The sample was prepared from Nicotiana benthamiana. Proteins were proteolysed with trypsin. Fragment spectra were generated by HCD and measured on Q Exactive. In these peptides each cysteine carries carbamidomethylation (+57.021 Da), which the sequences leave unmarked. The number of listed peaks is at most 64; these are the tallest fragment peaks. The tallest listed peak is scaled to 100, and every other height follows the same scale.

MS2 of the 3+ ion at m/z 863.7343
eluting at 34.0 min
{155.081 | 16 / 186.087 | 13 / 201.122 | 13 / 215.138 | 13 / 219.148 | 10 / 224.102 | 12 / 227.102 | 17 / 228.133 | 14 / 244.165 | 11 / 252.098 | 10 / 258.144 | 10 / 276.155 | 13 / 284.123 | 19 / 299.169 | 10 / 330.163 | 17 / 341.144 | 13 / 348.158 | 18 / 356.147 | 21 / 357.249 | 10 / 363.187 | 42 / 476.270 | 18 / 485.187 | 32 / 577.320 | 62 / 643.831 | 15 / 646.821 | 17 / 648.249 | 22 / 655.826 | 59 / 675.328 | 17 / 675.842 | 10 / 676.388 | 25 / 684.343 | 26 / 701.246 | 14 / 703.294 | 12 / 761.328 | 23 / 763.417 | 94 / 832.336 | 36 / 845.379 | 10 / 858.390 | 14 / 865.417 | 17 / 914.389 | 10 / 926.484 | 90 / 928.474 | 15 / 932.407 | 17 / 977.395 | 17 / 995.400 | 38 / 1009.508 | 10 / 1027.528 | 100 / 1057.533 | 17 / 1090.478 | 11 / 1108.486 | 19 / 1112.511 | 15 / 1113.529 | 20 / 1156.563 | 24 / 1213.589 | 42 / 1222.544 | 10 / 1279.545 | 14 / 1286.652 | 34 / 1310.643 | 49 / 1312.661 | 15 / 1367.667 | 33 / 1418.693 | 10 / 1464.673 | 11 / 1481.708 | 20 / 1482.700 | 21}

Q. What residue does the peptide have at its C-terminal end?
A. K = lysine.

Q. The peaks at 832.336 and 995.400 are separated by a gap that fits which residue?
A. The spacing of 163.064 matches tyrosine (Y), whose residue mass is 163.063.

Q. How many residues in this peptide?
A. 23 residues long.

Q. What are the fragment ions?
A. y2 +EK 276.155; y3 +S 363.187; y4 +L 476.270; y5 +T 577.320; y6 +V 676.388; y7 +S 763.417; y8 +Y 926.484; y9 +T 1027.528; y10 +E 1156.563; y11 +G 1213.589; y12 +P 1310.643; y12^2 655.826; y13 +G 1367.667; y13^2 684.343; y14 +N 1481.708; b2 +IS 201.122; b3 +M[Oxidation] 348.158; b6 +PEE 703.294; b7 +E 832.336; b8 +Y 995.400; b9 +L 1108.486; b11 +NG 1279.545; y2-18 258.144; y9-18 1009.508; y12-18^2 646.821; y13-18^2 675.328; y14-17 1464.673; y20-18^2 1112.511; b8-18 977.395; b9-18 1090.478; int. GP 155.081; int. TL 215.138; int. PE 227.102; int. LN 228.133; int. PGE 284.123; int. LSE 330.163; int. GPGE 341.144; int. PEE 356.147; int. PEEE 485.187; int. PEEEY 648.249; int. PEEEYL 761.328; y14 13C 1482.700

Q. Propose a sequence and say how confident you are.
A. ISM[Oxidation]PEEEYLNGPGETYSVTLSEK (confidence 99%)

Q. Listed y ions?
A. y2, y3, y4, y5, y6, y7, y8, y9, y10, y11, y12, y13 and y14.

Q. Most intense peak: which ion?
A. mz=1027.528; ion=y9; description=the last 9 residues (TYSVTLSEK), charge 1+